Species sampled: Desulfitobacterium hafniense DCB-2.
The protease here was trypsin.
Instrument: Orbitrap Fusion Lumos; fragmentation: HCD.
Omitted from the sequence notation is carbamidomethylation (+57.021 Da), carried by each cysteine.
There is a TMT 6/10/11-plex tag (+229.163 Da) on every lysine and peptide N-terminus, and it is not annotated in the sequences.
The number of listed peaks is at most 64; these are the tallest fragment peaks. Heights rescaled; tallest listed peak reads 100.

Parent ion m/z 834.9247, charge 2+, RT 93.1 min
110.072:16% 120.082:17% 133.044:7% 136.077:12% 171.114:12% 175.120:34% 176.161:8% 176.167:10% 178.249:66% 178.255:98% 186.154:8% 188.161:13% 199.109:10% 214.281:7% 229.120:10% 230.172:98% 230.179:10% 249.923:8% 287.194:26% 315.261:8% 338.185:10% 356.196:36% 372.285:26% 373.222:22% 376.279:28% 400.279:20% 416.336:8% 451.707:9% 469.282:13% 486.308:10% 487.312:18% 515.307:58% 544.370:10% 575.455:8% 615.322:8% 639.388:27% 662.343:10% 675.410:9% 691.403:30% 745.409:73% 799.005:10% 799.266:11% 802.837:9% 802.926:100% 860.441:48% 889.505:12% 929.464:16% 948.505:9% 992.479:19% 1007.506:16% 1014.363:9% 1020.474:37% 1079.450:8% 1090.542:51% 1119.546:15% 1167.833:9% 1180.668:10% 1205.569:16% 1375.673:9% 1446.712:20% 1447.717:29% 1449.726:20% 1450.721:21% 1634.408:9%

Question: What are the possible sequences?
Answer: GIDM[+15.9949]FDCVLPTR (prob. 0.99)

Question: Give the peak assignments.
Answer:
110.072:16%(unknown) 120.082:17%(imm. F) 133.044:7%(imm. C(cam)) 136.077:12%(unknown) 171.114:12%(unknown) 175.120:34%(y1+) 176.161:8%(unknown) 176.167:10%(unknown) 178.249:66%(unknown) 178.255:98%(unknown) 186.154:8%(unknown) 188.161:13%(unknown) 199.109:10%(unknown) 214.281:7%(unknown) 229.120:10%(unknown) 230.172:98%(intact tag) 230.179:10%(unknown) 249.923:8%(unknown) 287.194:26%(b1+) 315.261:8%(unknown) 338.185:10%(unknown) 356.196:36%(y3-NH3+) 372.285:26%(a2+) 373.222:22%(y3+) 376.279:28%(unknown) 400.279:20%(b2+) 416.336:8%(unknown) 451.707:9%(unknown) 469.282:13%(y4-NH3+) 486.308:10%(y4+) 487.312:18%(a3+) 515.307:58%(b3+) 544.370:10%(unknown) 575.455:8%(unknown) 615.322:8%(unknown) 639.388:27%(unknown) 662.343:10%(b4+) 675.410:9%(unknown) 691.403:30%(unknown) 745.409:73%(y6+) 799.005:10%(unknown) 799.266:11%(unknown) 802.837:9%(unknown) 802.926:100%(parent-CH4SO++) 860.441:48%(y7+) 889.505:12%(unknown) 929.464:16%(unknown) 948.505:9%(unknown) 992.479:19%(unknown) 1007.506:16%(y8+) 1014.363:9%(unknown) 1020.474:37%(b7-CH4SO+) 1079.450:8%(unknown) 1090.542:51%(y9-CH4SO+) 1119.546:15%(b8-CH4SO+) 1167.833:9%(unknown) 1180.668:10%(unknown) 1205.569:16%(y10-CH4SO+) 1375.673:9%(b10-H2O+) 1446.712:20%(unknown) 1447.717:29%(unknown) 1449.726:20%(unknown) 1450.721:21%(unknown) 1634.408:9%(unknown)

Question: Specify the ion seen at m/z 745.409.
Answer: At m/z 745.409: y6+, corresponding to the last 6 residues (CVLPTR), charge 1+.

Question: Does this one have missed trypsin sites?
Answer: No site was missed.